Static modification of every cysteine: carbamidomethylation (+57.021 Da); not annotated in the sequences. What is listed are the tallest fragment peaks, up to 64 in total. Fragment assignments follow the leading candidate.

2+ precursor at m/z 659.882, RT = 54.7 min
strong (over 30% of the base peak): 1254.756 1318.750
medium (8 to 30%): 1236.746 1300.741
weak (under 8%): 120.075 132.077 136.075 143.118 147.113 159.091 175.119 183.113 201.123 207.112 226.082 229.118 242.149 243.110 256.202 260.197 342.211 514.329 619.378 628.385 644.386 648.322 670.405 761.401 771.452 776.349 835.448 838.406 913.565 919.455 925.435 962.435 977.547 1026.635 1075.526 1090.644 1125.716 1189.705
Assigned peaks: 159.09 = imm(W) | 175.12 = y1+ | 201.12 = a2+ | 229.12 = b2+ | 670.41 = y5-CH4SO+ | 771.45 = y6-CH4SO+ | 835.45 = y6+ | 913.57 = y7-CH4SO+ | 977.55 = y7+ | 1090.64 = y8+ | 1125.72 = y9-CH4SO+ | 1189.71 = y9+ | 1318.75 = precursor+
Peptide call: EVLK(+14.02)TM(+15.99)WLLR (about even)
Observed mass: 1317.749 Da

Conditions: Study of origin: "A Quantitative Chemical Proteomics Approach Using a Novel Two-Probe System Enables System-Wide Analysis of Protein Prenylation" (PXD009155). The study's record names Homo sapiens and Mus musculus. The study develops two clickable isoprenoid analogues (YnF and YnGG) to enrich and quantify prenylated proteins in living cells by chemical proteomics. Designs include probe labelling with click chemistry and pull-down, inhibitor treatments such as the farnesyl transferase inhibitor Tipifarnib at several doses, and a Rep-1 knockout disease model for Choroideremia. The digest was prepared with trypsin. Data were collected on Q Exactive.